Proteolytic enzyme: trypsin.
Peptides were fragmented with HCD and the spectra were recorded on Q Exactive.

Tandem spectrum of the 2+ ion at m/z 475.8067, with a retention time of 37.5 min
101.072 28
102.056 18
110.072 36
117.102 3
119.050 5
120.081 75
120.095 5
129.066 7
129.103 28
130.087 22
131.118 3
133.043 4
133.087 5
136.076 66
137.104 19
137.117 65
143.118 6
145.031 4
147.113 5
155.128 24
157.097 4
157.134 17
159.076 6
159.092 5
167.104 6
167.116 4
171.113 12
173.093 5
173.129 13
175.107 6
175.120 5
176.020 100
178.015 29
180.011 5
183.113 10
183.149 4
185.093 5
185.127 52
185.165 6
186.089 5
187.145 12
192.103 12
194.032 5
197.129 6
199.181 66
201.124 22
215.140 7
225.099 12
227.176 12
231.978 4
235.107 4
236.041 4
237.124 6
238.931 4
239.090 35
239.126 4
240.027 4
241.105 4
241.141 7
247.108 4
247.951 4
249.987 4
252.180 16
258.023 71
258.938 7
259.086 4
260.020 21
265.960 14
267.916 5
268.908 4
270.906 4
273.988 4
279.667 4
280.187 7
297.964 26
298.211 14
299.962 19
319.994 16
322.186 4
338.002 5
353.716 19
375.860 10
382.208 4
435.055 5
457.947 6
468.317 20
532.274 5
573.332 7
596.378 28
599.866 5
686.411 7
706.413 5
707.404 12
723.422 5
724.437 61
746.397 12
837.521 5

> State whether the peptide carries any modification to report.
Yes. Mods: a heavy SILAC label on R8.

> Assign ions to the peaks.
185.127 [y1 +R[Label:13C(6)15N(4)]]; 298.211 [y2 +I]; 468.317 [y4 +GL]; 596.378 [y5 +Q]; 724.437 [y6 +Q]; 837.521 [y7 +I]; 227.176 [b2 +II]; 167.116 [y1-H2O]; 707.404 [y6-NH3]; 199.181 [a2]; 101.072 [immonium Q]

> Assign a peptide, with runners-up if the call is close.
IIQQGLIR[Label:13C(6)15N(4)], secure

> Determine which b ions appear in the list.
b2.

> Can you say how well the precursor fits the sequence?
Compared with the calculated m/z (475.8047), the error amounts to +4.2 ppm.

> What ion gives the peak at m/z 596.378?
m/z 596.378 = y5; the last 5 residues (QGLIR), charge 1+.

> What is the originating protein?
Transcriptional repressor p66-alpha (GATAD2A, Q86YP4, Homo sapiens), residues 286 to 293.